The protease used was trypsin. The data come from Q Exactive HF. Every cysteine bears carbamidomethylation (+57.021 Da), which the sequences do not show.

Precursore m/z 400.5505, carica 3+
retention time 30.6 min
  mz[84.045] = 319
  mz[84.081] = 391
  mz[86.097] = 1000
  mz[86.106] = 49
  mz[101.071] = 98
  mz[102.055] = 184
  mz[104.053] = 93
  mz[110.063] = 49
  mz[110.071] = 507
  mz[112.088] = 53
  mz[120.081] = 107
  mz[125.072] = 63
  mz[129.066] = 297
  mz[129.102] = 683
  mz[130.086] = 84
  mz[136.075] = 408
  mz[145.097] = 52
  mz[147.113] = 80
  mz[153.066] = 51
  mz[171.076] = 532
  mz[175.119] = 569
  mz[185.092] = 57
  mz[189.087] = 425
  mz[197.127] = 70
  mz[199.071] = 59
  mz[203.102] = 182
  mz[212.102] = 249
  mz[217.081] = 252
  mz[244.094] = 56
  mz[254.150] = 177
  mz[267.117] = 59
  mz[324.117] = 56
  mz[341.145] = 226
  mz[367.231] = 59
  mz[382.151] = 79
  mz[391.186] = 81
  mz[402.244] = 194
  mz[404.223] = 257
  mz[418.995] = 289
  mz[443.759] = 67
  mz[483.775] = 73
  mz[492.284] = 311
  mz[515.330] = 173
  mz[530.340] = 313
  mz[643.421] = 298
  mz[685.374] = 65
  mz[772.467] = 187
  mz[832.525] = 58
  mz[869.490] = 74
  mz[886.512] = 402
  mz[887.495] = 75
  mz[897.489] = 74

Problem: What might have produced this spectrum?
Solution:
1) TDPNEIKNLR: confident, 99%

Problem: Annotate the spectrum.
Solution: 84.045 is imm. E-18; 84.081 is imm. K-17; 86.097 is imm. L/I; 102.055 is imm. E; 112.088 is imm. R-17; 175.119 is y1; 189.087 is a2; 199.071 is b2-18; 212.102 is int. PN; 217.081 is b2; 244.094 is int. NE; 341.145 is int. PNE; 391.186 is b7-17^2+; 402.244 is y3; 443.759 is y7^2+; 483.775 is y8-17^2+; 492.284 is y8^2+; 530.340 is y4; 643.421 is y5; 772.467 is y6; 869.490 is y7-17; 886.512 is y7

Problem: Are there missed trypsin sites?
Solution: The peptide has 1, after K7.